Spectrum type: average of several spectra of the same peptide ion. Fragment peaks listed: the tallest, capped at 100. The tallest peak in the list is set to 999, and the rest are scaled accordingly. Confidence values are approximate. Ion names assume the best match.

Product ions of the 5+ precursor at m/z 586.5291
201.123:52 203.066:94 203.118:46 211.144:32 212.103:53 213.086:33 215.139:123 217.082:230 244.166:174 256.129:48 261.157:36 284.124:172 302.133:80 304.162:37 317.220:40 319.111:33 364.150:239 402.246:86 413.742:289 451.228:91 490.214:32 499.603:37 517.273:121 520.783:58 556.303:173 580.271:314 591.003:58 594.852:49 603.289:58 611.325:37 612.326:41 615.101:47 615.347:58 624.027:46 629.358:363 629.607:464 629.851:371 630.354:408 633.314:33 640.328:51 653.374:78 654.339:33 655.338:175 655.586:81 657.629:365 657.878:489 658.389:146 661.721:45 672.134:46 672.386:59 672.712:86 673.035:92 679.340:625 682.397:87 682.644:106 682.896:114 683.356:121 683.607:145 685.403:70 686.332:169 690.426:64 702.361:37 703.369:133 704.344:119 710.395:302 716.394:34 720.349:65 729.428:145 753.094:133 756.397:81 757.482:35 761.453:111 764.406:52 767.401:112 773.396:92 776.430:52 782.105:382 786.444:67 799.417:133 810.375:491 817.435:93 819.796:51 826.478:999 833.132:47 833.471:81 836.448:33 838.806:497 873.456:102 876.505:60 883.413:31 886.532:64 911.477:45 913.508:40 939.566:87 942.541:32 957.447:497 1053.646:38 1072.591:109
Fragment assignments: y2 +ER at 304.162; y6 at 756.397; y8++ +QR at 520.783; y9++ +A at 556.303; y11++ +FF at 703.369; y12++ +Q at 767.401; y16+++ at 672.712; y17+++ +I at 710.395; y18+++ +K at 753.094; y19+++ +S at 782.105; y20+++ +L at 819.796; y21+++ +G at 838.806; y22+++ +I at 876.505; b2 +DS at 203.066; b3 +V at 302.133; b17+++ at 630.354; b18+++ +Q at 673.035; b22+++ at 833.132; b3-H2O at 284.124; b7-H2O at 654.339; b22+++ M+1 at 833.471
ID: DSVIGLSKINRIVQFFAQRPQVQER
Match probability: 99%
Competing matches: none in contention
Molecular formula: C130H214N40O37
Species: Escherichia coli

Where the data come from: The sample originates from Escherichia coli. Fragmentation by HCD.